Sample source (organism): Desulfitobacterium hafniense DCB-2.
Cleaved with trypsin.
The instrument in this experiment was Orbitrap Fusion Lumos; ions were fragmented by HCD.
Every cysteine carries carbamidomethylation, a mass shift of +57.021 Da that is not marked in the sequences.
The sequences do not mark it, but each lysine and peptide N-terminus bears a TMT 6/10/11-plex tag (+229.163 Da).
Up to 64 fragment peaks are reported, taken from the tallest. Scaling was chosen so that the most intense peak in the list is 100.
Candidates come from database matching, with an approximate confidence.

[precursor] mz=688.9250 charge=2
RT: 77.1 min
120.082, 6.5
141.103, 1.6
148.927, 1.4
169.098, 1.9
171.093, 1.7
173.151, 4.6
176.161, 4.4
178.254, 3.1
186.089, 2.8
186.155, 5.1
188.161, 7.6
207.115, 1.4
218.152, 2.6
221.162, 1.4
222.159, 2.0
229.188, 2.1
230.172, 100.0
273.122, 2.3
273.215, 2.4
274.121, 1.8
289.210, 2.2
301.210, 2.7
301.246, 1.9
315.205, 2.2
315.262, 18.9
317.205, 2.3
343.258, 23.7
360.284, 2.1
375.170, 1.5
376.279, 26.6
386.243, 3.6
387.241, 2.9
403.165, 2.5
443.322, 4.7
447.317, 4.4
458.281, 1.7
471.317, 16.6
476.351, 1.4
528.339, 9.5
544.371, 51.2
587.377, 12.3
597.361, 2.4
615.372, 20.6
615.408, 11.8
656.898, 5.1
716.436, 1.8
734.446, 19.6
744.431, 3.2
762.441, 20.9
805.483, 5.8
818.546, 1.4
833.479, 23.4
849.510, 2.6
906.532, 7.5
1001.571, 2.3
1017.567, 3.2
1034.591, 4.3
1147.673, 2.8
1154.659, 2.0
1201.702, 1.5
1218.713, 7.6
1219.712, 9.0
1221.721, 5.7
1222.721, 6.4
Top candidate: LQGSFAPAK, confident
Formula: C58[13C]8H107N13[15N]2O16
Precursor mass error: +9.1 ppm
Intensity explained: 79%
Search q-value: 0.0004
From protein: YdjG (Dhaf_3076, B8G038)
Species: Desulfitobacterium hafniense
Measured neutral mass: 1375.835 Da
Fragment matches:
120.082  immonium F
141.103  int AP-CO
169.098  int AP
186.089  int QG
230.172  cleaved tag
273.122  int QGS
315.262  a1
343.258  b1
376.279  y1
443.322  a2
447.317  y2
471.317  b2
528.339  b3
544.371  y3
587.377  a4
597.361  b4-H2O
615.372  b4
615.408  y4
734.446  a5
744.431  b5-H2O
762.441  b5
805.483  a6
833.479  b6
849.510  y6
906.532  y7
1001.571  b8
1017.567  y8-NH3
1034.591  y8